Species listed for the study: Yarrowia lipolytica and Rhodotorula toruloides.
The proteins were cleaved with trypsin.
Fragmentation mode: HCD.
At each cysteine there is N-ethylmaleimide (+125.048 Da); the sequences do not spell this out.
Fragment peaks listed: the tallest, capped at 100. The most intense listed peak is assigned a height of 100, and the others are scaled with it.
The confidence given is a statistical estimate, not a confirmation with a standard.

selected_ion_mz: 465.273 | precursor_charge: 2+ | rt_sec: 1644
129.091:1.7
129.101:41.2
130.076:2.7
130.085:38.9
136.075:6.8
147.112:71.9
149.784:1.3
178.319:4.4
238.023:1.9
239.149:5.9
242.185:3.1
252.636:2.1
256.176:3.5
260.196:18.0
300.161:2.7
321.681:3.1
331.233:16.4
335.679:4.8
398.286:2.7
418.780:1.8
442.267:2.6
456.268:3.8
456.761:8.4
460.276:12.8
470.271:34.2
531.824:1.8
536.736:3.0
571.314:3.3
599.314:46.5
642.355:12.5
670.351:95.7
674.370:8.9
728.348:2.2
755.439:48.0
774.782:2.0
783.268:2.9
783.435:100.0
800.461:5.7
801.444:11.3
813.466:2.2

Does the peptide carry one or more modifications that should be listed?
Modifications to report: none.

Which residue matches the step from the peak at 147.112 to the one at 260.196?
A residue mass of 113.084, that of leucine or isoleucine (L/I), matches the observed gap of 113.084.

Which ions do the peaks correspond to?
- 147.112: y1
- 260.196: y2
- 331.233: y3
- 460.276: y4
- 674.370: y6
- 256.176: b2
- 470.271: b4
- 599.314: b5
- 300.161: b5 2+
- 670.351: b6
- 335.679: b6 2+
- 783.435: b7
- 129.101: y1-H2O
- 130.085: y1-NH3
- 242.185: y2-H2O
- 442.267: y4-H2O
- 239.149: b2-NH3
- 571.314: a5
- 642.355: a6
- 755.439: a7
- 456.268: prec-H2O 2+
- 456.761: prec-NH3 2+

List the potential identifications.
VRVDEALK
Estimated confidence: 98%

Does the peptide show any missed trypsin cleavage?
Missed sites: 1, after R2.